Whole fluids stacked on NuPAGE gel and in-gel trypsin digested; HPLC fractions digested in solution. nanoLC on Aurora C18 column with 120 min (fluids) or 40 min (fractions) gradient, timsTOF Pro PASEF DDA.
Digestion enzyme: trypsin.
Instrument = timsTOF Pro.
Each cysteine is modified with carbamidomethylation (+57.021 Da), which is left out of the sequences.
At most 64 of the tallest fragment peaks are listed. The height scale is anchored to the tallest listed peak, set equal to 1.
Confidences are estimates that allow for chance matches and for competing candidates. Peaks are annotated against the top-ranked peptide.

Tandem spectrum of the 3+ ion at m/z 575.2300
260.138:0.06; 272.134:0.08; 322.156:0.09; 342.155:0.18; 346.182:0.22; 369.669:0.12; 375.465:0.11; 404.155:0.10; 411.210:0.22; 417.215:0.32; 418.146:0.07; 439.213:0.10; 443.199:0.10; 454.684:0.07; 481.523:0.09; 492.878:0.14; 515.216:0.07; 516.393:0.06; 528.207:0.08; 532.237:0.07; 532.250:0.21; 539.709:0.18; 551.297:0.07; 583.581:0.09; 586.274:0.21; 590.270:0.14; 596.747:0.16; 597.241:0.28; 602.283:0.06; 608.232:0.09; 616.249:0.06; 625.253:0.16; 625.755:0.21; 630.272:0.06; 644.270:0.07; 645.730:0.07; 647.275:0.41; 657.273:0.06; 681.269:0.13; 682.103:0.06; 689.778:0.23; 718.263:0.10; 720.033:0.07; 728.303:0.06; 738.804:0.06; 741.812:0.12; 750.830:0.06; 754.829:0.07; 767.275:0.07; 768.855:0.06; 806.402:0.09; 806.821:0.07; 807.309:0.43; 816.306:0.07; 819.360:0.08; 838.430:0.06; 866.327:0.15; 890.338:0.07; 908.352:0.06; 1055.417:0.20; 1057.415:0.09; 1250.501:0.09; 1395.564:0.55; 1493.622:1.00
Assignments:
346.182 y3
417.215 y4
532.250 y5
647.275 y6
807.309 y7
404.155 y7^2
908.352 y8
454.684 y8^2
1055.417 y9
528.207 y9^2
596.747 y10^2
625.253 y11^2
1493.622 y13
718.263 b13^2
272.134 y2-NH3
515.216 y5-NH3
890.338 y8-H2O
616.249 y11-H2O^2
689.778 y12-H2O^2
738.804 y13-NH3^2
342.155 internal FGH
586.274 internal PFGHF
625.755 y11^2 iso1
Best candidate: DDPFGHFTCDDAGNR - confident
Molecular formula: C71H98N22O27S; Precursor mass error: -0.6 ppm; Intensity explained: 52%; Cleavages seen: 11 of 14; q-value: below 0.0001; From protein: Delta-like protein (LOC113114016, A0A6P6QST7); Residues: 177-191; Observed mass: 1722.668 Da; Residues whose order the peaks leave open: P3-F4, N14-R15